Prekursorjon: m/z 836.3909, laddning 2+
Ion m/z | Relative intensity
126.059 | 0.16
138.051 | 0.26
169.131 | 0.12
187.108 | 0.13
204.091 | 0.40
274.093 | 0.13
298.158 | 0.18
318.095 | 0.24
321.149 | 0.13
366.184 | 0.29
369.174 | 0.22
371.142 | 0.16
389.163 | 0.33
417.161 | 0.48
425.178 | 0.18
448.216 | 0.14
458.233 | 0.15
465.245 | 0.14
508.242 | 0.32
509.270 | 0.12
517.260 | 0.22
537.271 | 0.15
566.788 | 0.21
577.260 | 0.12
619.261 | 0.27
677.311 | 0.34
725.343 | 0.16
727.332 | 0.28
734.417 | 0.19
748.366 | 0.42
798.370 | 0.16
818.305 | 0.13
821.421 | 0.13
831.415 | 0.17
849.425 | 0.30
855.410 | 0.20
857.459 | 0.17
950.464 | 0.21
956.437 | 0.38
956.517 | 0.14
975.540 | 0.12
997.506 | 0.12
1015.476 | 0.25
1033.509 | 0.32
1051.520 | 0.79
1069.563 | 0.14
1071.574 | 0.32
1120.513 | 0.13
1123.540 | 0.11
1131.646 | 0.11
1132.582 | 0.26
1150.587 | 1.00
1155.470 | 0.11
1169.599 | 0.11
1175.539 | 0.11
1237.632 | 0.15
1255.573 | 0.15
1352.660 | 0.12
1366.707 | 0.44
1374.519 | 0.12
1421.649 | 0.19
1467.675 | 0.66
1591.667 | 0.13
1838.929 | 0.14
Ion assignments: {"677.311": "b7", "748.366": "b8", "849.425": "b9", "950.464": "b10", "1051.520": "b11", "1150.587": "b12", "1237.632": "b13", "1352.660": "b14", "1467.675": "b15", "187.108": "y2-H2O", "417.161": "y4-H2O", "831.415": "b9-H2O", "1033.509": "b11-H2O", "1132.582": "b12-H2O", "821.421": "a9", "318.095": "internal-SDD", "366.184": "internal-PGPN", "465.245": "internal-PGPNV"}
First choice: DPPGPNVATTTVSDDVS (98%)
Chemical formula: C69H110N18O30
Explained intensity: 42%
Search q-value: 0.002
Protein's organism: Homo sapiens
Neutral mass: 1670.767 Da

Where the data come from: The sample analysed here came from Homo sapiens. Experimental condition: run type: fraction series; strain: IHW09052; material: HLA-homozygous B lymphoblastoid cells; medium: RPMI with 15% fetal bovine serum and sodium pyruvate; extract: HLA-DQ-bound peptides (SPVL3 antibody affinity eluate); fraction: RP-HPLC fraction 18. Protease treatment was omitted before the peptides were measured. Measurements were performed with TripleTOF 5600 as the instrument.